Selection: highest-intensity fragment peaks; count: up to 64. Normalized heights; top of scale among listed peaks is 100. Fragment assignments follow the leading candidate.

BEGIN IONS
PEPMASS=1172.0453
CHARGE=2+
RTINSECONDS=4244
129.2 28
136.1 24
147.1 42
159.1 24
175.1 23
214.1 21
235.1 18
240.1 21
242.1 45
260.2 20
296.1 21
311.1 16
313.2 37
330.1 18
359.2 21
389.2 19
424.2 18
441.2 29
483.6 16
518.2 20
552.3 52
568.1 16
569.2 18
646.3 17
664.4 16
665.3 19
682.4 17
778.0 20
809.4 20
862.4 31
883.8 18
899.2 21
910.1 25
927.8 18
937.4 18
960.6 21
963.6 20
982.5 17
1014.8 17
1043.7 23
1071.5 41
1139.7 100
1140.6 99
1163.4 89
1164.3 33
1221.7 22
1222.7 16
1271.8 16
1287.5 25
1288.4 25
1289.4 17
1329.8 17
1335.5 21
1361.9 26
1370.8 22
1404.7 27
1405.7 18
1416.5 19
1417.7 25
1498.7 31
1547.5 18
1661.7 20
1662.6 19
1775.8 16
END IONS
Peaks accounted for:
175.1 → y1
682.4 → y5
1416.5 → y11
1498.7 → b13
1661.7 → b14
664.4 → y5-H2O
665.3 → y5-NH3
1163.4 → precursor-H2O^2
136.1 → immonium Y
1662.6 → b14+i
Peptide call: ETPPRFAQHGTFEYEYSQR
Est. probability: 0.90
Error: +1.9 ppm; Bonds covered: 4 of 18; Source protein: Splicing factor, proline- and glutamine-rich (Sfpq, Q8VIJ6); Organism: Mus musculus; Order not shown by the fragments: E1-Q8, H9-E13, E15-Q18

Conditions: The peptides come from proteins digested with trypsin. Fragmentation: HCD; instrument: Orbitrap Fusion. Expect fragment mass errors of up to 0.5 m/z.